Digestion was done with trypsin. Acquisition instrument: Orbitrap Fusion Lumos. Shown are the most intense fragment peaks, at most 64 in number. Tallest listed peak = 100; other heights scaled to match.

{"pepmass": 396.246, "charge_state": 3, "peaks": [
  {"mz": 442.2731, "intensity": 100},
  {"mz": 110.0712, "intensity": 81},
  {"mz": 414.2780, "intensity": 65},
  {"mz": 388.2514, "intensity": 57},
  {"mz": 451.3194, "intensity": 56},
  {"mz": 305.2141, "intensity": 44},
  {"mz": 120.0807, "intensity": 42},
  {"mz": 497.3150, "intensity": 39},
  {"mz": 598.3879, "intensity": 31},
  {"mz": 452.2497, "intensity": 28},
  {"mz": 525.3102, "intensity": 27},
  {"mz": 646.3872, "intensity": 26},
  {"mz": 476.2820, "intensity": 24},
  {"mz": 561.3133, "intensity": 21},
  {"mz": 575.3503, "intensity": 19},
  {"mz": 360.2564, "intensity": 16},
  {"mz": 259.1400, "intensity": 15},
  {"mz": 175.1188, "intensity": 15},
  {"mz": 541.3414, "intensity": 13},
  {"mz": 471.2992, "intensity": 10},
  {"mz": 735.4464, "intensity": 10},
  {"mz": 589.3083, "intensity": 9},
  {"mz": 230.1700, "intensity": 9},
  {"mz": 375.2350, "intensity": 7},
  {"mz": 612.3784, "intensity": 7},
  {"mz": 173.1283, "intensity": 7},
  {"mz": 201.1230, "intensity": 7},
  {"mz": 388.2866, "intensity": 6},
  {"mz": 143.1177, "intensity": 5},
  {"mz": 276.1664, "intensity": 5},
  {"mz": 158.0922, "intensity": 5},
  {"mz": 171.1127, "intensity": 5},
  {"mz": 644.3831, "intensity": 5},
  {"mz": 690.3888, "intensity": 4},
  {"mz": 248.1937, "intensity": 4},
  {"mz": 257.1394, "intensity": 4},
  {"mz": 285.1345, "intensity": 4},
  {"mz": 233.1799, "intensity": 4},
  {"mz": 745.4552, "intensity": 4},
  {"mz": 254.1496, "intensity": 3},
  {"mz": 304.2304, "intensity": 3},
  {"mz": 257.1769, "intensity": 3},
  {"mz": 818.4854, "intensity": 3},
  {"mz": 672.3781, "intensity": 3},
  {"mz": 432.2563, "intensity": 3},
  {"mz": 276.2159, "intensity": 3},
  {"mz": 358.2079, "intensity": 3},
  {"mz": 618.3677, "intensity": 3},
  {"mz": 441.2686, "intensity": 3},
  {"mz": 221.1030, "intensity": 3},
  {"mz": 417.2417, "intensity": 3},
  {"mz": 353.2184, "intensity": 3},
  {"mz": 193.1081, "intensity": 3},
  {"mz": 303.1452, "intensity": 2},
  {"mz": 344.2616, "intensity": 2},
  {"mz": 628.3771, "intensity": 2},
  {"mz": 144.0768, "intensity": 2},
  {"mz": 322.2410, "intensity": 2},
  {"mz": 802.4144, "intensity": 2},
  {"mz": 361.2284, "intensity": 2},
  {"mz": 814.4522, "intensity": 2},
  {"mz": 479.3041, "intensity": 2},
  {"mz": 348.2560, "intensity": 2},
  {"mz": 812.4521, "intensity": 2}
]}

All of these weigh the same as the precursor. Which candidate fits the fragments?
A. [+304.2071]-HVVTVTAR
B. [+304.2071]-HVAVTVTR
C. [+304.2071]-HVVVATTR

Answer: B
Number of matched b and y ions: 6 for A, 10 for B and 6 for C.

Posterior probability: 99%
Fragment ions:
y1: 175.1188
y2: 276.1664
y3: 375.2350
y4: 476.2820
y5: 575.3503
y6: 646.3872
y7: 745.4552
b1: 442.2731
b2: 541.3414
b3: 612.3784
y1-NH3: 158.0922
y2-NH3: 259.1400
y3-NH3: 358.2079
y6-H2O: 628.3771
a1: 414.2780
int VA-CO: 143.1177
int VA: 171.1127
int VT-CO: 173.1283
int VT: 201.1230
imm H: 110.0712
whole tag: 305.2141